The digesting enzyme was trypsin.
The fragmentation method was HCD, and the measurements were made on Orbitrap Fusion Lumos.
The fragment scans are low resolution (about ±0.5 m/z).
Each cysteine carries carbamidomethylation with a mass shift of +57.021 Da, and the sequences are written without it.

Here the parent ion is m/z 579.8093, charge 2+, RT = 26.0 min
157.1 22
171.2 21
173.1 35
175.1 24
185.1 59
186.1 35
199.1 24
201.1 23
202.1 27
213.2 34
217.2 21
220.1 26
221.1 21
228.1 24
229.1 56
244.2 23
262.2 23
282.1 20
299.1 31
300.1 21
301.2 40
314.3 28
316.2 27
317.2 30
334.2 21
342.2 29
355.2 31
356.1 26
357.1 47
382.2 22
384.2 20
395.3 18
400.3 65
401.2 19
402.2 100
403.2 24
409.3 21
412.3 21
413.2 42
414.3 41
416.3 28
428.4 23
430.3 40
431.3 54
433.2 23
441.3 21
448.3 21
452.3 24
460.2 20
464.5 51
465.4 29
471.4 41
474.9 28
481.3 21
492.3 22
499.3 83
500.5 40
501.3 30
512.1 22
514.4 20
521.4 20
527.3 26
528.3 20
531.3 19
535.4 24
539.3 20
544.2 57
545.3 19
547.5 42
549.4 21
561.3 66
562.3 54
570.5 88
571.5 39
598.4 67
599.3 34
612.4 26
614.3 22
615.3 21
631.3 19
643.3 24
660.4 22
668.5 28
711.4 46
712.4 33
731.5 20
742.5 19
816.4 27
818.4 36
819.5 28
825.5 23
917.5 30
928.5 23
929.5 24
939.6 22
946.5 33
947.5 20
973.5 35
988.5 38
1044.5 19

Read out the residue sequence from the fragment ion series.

The precursor's neutral mass is 1157.604 Da, given m/z 579.8093 and charge 2+.

In the y series, reading runs from the C-terminus and begins at water plus a proton (19.018):
y2 220.1: +201.1 = possibly N + S (order not shown)
y3 334.2: +114.1 = N
y4 448.3: +114.1 = N
y5 561.3: +113.0 = L/I
y6 660.4: +99.1 = V
y? 973.5: +313.1 = a gap (residues unknown)
Last y ion to MH+: 185.1 = possibly A + N, or G + K/Q (order not shown)

Reading from the N-terminal end, the b series starts at a proton (1.007):
b? 301.2: +300.2 = possibly H + Y, or N + W (order not shown)
b? 400.3: +99.1 = V
b? 499.3: +99.0 = V
b? 598.4: +99.1 = V
b? 711.4: +113.0 = L/I
b? 825.5: +114.1 = N
b? 939.6: +114.1 = N
The gap from the last b ion to the whole peptide (MH+, less water) is 201.0, which corresponds to possibly N + S (order not shown)

The complement of y 973.5 lies 115.1 from b 301.2: D

Combined: (185.1 Da)DVVVLNN(201.1 Da). These steps give only the mass of each gap. Mass does not tell L from I, so L stands for either.

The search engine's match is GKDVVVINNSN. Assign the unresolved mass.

185.1: GK, 185.116 by calculation
201.1: SN, 201.075 by calculation
Peptide mass: 1157.604 Da (calculated).

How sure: 0.99
Marked peaks:
* 202.1 = y2-H2O+
* 220.1 = y2+
* 301.2 = b3+
* 316.2 = y3-H2O+
* 317.2 = y3-NH3+
* 334.2 = y3+
* 382.2 = b4-H2O+
* 400.3 = b4+
* 401.2 = b4+ 13C
* 448.3 = y4+
* 499.3 = b5+
* 561.3 = y5+
* 598.4 = b6+
* 599.3 = b6+ 13C
* 660.4 = y6+
* 711.4 = b7+
* 825.5 = b8+
* 939.6 = b9+
* 973.5 = y9+